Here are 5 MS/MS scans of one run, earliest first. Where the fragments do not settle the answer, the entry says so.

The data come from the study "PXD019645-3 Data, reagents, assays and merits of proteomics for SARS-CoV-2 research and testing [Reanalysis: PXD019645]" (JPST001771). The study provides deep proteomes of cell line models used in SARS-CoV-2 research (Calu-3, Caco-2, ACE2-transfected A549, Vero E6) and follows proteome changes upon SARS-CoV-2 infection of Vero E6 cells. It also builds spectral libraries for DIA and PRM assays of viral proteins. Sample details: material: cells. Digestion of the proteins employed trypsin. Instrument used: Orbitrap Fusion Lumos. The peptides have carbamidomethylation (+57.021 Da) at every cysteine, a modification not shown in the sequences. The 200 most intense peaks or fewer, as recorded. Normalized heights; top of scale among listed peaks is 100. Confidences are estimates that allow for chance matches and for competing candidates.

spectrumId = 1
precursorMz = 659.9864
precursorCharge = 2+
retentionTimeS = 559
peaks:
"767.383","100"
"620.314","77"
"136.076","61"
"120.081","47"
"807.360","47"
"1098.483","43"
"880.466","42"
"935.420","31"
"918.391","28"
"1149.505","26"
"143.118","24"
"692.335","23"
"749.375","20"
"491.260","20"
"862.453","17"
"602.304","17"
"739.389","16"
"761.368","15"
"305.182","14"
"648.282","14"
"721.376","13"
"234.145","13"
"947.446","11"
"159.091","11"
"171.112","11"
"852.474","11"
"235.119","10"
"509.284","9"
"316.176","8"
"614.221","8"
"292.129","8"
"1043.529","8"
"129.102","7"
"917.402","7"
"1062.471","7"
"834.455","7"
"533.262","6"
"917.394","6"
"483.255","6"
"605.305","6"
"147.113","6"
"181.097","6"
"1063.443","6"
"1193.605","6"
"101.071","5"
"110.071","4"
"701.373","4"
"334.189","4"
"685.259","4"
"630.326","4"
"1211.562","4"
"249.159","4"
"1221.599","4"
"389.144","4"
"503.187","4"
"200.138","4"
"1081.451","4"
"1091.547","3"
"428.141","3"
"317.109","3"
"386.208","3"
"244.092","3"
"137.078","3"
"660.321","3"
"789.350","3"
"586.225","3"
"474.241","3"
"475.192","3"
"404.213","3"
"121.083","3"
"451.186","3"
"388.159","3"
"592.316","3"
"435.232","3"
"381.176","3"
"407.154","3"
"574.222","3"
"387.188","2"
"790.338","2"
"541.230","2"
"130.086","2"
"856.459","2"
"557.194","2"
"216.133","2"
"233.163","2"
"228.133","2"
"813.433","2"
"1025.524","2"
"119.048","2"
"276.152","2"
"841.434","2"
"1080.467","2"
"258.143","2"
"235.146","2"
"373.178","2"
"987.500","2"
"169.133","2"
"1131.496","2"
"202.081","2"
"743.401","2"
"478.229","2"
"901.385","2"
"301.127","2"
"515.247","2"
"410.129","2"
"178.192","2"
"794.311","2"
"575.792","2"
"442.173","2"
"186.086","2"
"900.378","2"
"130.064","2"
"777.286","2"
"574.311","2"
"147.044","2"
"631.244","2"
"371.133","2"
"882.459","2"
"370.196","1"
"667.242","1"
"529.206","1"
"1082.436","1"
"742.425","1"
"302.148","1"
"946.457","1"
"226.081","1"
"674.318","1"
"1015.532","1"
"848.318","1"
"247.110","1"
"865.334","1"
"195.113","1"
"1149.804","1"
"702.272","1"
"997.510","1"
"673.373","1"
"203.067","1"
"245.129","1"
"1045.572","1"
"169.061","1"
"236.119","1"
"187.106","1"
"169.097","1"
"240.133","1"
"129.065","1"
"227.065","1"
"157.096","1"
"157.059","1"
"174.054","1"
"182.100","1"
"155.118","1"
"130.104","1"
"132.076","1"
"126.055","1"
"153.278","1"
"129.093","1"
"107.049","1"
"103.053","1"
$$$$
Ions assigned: none made
Peptide candidates: no peptide assigned
Measured neutral mass: 1317.958 Da

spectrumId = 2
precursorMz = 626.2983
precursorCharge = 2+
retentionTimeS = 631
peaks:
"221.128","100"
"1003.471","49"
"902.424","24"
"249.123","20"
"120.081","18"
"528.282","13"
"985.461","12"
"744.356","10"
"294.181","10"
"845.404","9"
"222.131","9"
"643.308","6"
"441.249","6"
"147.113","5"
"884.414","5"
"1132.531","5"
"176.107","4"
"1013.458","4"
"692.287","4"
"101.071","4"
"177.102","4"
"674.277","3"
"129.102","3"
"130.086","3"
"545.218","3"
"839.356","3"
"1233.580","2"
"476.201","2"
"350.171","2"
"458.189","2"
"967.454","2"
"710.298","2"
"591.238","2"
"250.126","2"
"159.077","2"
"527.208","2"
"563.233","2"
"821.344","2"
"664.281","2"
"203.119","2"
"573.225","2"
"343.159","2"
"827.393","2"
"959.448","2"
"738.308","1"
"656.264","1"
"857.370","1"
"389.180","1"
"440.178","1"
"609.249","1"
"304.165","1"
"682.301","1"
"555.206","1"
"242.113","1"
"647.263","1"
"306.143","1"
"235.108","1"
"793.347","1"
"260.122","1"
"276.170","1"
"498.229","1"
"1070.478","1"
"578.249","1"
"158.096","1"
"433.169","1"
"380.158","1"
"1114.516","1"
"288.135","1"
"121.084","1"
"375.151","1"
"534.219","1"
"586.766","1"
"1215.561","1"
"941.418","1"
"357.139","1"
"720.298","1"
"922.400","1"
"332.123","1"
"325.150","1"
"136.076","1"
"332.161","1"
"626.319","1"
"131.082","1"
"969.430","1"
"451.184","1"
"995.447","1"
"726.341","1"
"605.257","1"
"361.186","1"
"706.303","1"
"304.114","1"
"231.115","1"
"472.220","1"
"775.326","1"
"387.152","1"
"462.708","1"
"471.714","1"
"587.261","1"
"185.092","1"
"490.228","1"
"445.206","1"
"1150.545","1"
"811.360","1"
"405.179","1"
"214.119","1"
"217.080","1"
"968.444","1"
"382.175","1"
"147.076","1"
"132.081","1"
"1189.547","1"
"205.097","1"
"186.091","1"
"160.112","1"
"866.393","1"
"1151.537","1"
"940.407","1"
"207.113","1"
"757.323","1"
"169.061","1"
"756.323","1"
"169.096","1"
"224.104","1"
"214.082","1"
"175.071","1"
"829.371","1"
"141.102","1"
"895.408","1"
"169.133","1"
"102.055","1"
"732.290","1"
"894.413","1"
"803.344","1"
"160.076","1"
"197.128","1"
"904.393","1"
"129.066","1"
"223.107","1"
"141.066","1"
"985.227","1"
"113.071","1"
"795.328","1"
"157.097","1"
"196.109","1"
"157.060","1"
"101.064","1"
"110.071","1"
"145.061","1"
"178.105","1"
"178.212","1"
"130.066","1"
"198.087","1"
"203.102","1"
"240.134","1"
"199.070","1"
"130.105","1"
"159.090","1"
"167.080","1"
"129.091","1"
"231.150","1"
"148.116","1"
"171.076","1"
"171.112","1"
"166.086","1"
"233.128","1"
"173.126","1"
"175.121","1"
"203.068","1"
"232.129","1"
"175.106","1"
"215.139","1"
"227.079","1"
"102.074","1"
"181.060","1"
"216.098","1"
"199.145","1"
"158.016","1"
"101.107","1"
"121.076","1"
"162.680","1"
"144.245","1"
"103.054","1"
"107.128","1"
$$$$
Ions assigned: none made
Peptide candidates: none found
Measured neutral mass: 1250.582 Da

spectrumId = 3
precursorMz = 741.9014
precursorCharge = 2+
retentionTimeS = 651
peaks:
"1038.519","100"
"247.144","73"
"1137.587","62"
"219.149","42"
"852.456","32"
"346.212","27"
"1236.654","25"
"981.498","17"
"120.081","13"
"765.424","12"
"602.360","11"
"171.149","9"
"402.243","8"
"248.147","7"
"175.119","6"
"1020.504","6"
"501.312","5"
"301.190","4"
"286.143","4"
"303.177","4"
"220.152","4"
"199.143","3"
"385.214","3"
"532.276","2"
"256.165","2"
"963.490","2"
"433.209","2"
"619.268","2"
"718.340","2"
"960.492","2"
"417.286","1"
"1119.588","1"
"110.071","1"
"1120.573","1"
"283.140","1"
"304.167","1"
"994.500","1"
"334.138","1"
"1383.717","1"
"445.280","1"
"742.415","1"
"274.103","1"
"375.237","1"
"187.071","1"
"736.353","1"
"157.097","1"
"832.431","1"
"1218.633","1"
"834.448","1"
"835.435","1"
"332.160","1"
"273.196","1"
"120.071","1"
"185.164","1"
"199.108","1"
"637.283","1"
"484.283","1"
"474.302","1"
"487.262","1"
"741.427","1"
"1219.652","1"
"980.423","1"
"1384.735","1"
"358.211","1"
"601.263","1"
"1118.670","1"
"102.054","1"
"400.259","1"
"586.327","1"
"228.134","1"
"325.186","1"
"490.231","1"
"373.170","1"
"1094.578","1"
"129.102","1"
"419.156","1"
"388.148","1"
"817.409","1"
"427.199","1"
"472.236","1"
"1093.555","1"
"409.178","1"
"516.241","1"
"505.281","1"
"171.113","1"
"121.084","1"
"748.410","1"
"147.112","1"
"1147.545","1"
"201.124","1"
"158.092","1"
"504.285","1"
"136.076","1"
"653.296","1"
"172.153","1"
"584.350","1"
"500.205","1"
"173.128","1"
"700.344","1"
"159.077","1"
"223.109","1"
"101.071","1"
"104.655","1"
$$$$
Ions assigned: none made
Peptide candidates: not identified
Measured neutral mass: 1481.788 Da

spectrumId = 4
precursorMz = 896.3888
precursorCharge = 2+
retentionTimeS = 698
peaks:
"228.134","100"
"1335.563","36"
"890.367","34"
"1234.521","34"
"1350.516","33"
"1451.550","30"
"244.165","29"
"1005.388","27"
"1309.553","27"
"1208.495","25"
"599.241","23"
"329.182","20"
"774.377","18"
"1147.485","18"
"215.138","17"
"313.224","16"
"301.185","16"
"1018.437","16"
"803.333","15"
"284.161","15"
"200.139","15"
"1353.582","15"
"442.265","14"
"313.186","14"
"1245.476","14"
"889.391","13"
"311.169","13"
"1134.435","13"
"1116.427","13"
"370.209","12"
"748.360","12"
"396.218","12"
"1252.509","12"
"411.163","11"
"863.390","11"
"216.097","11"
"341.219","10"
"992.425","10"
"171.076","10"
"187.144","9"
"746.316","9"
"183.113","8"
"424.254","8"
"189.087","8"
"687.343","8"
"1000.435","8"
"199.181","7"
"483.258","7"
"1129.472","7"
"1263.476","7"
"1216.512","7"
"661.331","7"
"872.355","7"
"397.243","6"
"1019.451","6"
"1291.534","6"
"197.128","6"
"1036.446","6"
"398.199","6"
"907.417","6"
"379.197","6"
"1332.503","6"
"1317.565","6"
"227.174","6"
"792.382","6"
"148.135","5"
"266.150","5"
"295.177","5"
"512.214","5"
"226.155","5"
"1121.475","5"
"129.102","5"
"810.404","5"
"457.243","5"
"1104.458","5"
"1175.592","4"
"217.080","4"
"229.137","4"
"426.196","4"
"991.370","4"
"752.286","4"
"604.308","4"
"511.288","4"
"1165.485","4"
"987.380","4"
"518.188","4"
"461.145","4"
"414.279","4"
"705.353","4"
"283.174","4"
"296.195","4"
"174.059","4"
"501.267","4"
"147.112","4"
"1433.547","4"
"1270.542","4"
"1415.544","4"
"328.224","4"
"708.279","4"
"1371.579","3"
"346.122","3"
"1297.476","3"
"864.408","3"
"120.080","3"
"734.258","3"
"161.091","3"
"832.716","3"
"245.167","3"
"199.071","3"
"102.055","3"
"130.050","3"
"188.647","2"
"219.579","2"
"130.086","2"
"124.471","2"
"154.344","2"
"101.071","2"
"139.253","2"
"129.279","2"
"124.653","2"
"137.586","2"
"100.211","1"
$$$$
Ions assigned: none made
Peptide candidates: no confident match
Measured neutral mass: 1790.763 Da

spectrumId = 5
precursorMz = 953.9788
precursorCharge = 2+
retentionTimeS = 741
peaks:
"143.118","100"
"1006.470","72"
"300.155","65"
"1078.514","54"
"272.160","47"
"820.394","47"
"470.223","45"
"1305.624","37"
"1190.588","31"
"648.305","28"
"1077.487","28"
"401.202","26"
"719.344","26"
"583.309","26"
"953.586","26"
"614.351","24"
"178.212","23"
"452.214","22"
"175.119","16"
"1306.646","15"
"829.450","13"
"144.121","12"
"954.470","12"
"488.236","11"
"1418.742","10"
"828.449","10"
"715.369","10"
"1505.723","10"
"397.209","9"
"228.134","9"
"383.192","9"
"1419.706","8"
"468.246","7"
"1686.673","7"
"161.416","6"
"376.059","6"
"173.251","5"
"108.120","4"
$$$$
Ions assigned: none made
Peptide candidates: no confident match
Measured neutral mass: 1905.943 Da